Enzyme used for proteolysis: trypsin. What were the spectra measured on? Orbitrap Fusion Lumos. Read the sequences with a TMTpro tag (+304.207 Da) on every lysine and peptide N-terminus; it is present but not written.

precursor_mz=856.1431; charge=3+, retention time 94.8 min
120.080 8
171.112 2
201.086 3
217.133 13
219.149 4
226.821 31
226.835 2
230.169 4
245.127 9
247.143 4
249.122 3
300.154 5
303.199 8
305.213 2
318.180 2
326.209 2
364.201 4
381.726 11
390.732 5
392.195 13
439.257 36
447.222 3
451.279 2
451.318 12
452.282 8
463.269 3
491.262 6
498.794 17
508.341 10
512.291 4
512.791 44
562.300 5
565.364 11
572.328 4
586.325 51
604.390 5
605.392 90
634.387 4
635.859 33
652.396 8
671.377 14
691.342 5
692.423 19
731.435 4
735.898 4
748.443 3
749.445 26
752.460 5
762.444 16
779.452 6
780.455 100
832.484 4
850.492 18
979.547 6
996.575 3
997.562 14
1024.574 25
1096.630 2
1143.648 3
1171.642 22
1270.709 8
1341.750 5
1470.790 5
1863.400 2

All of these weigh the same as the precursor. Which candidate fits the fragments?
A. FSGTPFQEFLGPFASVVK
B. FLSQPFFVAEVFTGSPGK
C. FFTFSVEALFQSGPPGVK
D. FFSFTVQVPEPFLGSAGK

B, FLSQPFFVAEVFTGSPGK. Series b and y, matched ions: 3 for A, 18 for B, 2 for C and 3 for D.

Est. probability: 0.99
Ions assigned:
120.080,imm(F)
171.112,internal VA
201.086,internal AE
217.133,internal PF-CO
219.149,internal FV-CO
245.127,internal PF
247.143,internal FV
249.122,internal FT
300.154,internal VAE
303.199,y3 2+
305.213,whole tag
318.180,internal FVA
392.195,internal PFF
447.222,internal FVAE
451.318,y1
452.282,b1
491.262,internal PFFV
508.341,y2
562.300,internal PFFVA
565.364,b2
605.392,y3
634.387,b3-H2O
652.396,b3
691.342,internal PFFVAE
692.423,y4
731.435,y5-H2O
749.445,y5
752.460,a4
762.444,b4-H2O
780.455,b4
832.484,y6-H2O
850.492,y6
979.547,y7-H2O
996.575,a6
997.562,y7
1024.574,b6
1096.630,y8
1143.648,a7
1171.642,b7
1270.709,b8
1341.750,b9
1470.790,b10